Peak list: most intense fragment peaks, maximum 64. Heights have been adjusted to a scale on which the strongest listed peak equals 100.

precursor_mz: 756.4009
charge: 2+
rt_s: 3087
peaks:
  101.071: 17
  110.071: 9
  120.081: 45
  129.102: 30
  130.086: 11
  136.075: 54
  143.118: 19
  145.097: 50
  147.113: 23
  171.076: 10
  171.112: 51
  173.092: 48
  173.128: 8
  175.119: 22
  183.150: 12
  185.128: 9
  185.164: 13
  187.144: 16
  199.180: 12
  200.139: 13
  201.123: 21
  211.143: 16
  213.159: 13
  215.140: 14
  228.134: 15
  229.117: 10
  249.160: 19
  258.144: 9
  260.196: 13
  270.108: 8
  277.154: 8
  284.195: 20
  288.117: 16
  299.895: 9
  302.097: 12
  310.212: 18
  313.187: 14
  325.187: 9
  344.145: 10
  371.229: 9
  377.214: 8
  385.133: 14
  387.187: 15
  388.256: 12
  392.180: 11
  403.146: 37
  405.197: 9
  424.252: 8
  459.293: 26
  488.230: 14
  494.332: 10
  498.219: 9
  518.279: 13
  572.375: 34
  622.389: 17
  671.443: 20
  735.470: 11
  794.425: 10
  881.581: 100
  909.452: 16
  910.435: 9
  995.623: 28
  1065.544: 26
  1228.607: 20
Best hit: VALYGVDYLIEEK, probability 99%
Modifications: none | Chemical formula: C71H110N14O22 | Precursor error: -3.1 ppm | Explained intensity: 28% | Precursor neutral mass: 1510.787 Da
Fragment assignments: y1-H2O = 129.10, y1-NH3 = 130.09, immonium Y = 136.08, a2 = 143.12, y1 = 147.11, b2 = 171.11, y2-H2O = 258.14, b3 = 284.20, y3-H2O = 387.19, int(DYL) = 392.18, y3 = 405.20, y4 = 518.28, y6 = 794.43, y7 = 909.45, y9 = 1065.54, y10 = 1228.61

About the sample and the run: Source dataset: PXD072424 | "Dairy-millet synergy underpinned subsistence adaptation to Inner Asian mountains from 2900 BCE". The sample: organism: Homo sapiens; material: dental calculus; extract: EDTA demineralization, FASP tryptic digest. The peptides come from proteins digested with trypsin. MS instrument: Q Exactive HF.